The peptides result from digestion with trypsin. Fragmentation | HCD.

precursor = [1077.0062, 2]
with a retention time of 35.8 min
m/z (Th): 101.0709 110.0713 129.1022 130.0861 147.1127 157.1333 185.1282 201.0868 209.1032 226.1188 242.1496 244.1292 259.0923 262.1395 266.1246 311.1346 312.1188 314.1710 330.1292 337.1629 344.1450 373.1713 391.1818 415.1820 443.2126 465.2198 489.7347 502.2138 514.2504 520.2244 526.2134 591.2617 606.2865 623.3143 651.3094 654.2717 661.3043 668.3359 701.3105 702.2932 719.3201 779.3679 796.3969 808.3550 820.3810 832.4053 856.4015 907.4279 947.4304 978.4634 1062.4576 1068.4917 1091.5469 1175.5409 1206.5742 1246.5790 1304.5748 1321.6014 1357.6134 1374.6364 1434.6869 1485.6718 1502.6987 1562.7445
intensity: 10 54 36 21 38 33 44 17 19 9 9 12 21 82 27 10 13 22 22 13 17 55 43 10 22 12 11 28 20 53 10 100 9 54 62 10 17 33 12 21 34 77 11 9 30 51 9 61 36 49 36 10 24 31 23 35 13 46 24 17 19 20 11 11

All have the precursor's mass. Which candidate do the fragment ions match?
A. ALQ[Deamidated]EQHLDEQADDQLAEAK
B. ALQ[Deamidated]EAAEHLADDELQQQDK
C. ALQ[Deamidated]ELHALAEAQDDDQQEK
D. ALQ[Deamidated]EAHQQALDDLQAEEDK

Candidate D.

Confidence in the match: 99%
Matched peaks:
101.0709,immonium Q
110.0713,immonium H
129.1022,y1-H2O
130.0861,y1-NH3
147.1127,y1
157.1333,a2
185.1282,b2
201.0868,internal EA
209.1032,internal AH
242.1496,internal LQ
244.1292,y2-H2O
259.0923,internal Q[Deamidated]E
262.1395,y2
266.1246,internal HQ
312.1188,internal Q[Deamidated]EA-H2O
314.1710,b3
330.1292,internal Q[Deamidated]EA
337.1629,internal AHQ
344.1450,internal LDD
373.1713,y3-H2O
391.1818,y3
415.1820,internal ALDD
443.2126,b4
465.2198,internal AHQQ
489.7347,b9++
502.2138,y4-H2O
514.2504,b5
520.2244,y4
591.2617,y5
623.3143,a6
651.3094,b6
661.3043,b12++
701.3105,y6-H2O
702.2932,y6-NH3
719.3201,y6
779.3679,b7
820.3810,y14++
832.4053,y7
907.4279,b8
947.4304,y8
978.4634,b9
1062.4576,y9
1068.4917,prec-NH3++
1091.5469,b10
1175.5409,y10
1206.5742,b11
1246.5790,y11
1304.5748,b12-NH3
1321.6014,b12
1357.6134,y12-NH3
1374.6364,y12
1434.6869,b13
1485.6718,y13-NH3
1502.6987,y13
1562.7445,b14